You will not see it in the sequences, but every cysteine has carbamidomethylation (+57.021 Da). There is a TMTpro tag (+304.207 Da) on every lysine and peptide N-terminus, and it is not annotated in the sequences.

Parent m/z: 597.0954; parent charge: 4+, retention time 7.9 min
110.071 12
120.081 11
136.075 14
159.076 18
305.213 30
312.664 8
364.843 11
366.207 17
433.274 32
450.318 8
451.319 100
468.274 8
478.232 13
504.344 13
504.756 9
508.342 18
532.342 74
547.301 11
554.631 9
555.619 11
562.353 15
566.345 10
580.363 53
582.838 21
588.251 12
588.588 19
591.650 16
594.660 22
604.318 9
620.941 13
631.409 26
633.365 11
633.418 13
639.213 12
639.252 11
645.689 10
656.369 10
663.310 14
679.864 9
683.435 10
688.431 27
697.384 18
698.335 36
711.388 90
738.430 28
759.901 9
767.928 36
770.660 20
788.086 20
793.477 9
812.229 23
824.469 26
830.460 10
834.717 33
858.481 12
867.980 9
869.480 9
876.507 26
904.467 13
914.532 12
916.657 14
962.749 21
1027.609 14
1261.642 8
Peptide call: AGVVGPELHEQLLSAEK
Reliability: almost certain, 99%
Alternatives: none
Mods: only the fixed ones
Precursor error: -1.5 ppm
Share of listed intensity explained: 50%
Bond coverage: 13 of 16
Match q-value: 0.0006
Protein match: Plectin (PLEC, Q15149)
Position in protein: 3552-3568
Labelled peaks:
110.071 12 imm(H)
120.081 11 ?
136.075 14 ?
159.076 18 SA internal
305.213 30 intact tag
312.664 8 ?
364.843 11 ?
366.207 17 ?
433.274 32 b2
450.318 8 ?
451.319 100 y1
468.274 8 ?
478.232 13 ?
504.344 13 a3
504.756 9 ?
508.342 18 ?
532.342 74 b3
547.301 11 ?
554.631 9 ?
555.619 11 ?
562.353 15 y2-H2O
566.345 10 ?
580.363 53 y2
582.838 21 b9 2+
588.251 12 ?
588.588 19 ?
591.650 16 ?
594.660 22 ?
604.318 9 ?
620.941 13 ?
631.409 26 b4
633.365 11 ?
633.418 13 ?
639.213 12 ?
639.252 11 ?
645.689 10 ?
656.369 10 ?
663.310 14 ?
679.864 9 ?
683.435 10 ?
688.431 27 b5
697.384 18 ?
698.335 36 ?
711.388 90 b11 2+
738.430 28 y4
759.901 9 ?
767.928 36 b12 2+
770.660 20 ?
788.086 20 ?
793.477 9 ?
812.229 23 ?
824.469 26 b13 2+
830.460 10 ?
834.717 33 ?
858.481 12 ?
867.980 9 b14 2+
869.480 9 ?
876.507 26 ?
904.467 13 ?
914.532 12 b7
916.657 14 ?
962.749 21 ?
1027.609 14 b8
1261.642 8 ?

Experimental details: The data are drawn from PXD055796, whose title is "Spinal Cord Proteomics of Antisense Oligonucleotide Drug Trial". Biological source: Homo sapiens. Sample details: run type: fraction series; material: spinal cord tissue; extract: high-pH reversed-phase peptide fraction; fraction: 87. Protease used: trypsin. Precursors were fragmented using HCD; instrument: Orbitrap Astral.